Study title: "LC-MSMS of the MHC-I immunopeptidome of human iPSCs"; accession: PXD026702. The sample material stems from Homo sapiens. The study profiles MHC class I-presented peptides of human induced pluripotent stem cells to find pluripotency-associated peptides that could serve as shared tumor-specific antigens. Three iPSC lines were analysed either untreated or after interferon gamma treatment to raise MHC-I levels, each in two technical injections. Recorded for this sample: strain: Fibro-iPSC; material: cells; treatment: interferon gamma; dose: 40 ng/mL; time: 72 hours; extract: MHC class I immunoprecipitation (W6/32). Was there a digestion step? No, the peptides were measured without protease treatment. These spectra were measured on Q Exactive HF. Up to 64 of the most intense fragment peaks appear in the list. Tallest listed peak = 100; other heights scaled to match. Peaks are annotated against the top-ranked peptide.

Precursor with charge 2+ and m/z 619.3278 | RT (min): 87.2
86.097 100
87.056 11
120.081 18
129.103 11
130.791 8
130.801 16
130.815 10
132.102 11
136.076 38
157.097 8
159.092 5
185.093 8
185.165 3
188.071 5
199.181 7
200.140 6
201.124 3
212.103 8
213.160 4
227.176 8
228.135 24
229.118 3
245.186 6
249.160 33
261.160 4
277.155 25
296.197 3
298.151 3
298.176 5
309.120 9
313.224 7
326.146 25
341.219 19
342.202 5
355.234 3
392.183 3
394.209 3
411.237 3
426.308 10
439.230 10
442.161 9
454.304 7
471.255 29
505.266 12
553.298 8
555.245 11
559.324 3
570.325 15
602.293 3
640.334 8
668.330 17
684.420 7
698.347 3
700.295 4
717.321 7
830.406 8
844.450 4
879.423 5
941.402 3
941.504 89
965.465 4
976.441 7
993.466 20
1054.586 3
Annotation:
132.102,y1 +L
245.186,y2 +L
570.325,y5 +PNN
277.155,b2 +YL
505.266,b4 +LD
668.330,b5 +Y
879.423,b7 +PN
993.466,b8 +N
227.176,y2-H2O
341.219,y3-H2O
342.202,y3-NH3
553.298,y5-NH3
830.406,y7-H2O
976.441,b8-NH3
249.160,a2
640.334,a5
326.146,int PNN
392.183,int LDY
439.230,int PNNL
86.097,Imm-L/I
87.056,Imm-N
136.076,Imm-Y
Best hit: YLLDYPNNLL
Confidence: confident
Mods: none | Calculated monoisotopic mass: 1236.6390 Da | Precursor mass error: +1.6 ppm | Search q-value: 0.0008 | Source protein: Ankyrin repeat domain-containing protein 17 (ANKRD17, O75179) | Species: Homo sapiens | Precursor neutral mass: 1236.641 Da | Order not shown by the fragments: Y1-L2, L3-D4, P6-N7